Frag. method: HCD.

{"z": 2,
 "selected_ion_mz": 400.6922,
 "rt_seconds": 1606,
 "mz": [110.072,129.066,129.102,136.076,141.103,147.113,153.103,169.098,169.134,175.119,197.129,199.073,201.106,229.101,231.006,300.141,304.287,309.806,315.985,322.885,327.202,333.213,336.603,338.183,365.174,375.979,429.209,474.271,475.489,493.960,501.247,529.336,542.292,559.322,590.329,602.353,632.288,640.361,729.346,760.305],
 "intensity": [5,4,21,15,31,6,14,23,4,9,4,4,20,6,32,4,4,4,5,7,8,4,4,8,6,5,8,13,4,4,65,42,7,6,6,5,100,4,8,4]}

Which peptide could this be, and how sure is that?
APMYYR (confident)

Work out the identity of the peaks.
136.076 is Y immonium, 141.103 is a2, 169.098 is b2, 175.119 is y1, 201.106 is internal PM-28, 229.101 is internal PM, 300.141 is b3, 338.183 is y2, 365.174 is y5^2+, 501.247 is y3, 632.288 is y4, 729.346 is y5

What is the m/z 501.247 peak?
The ion at m/z 501.247 is y3, corresponding to the last 3 residues (YYR), charge 1+.

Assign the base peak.
Identity of m/z 632.288: y4 - the last 4 residues (MYYR), charge 1+.

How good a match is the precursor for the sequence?
Calculated m/z 400.6916 implies an error of +1.4 ppm.

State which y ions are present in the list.
y1, y2, y3, y4 and y5.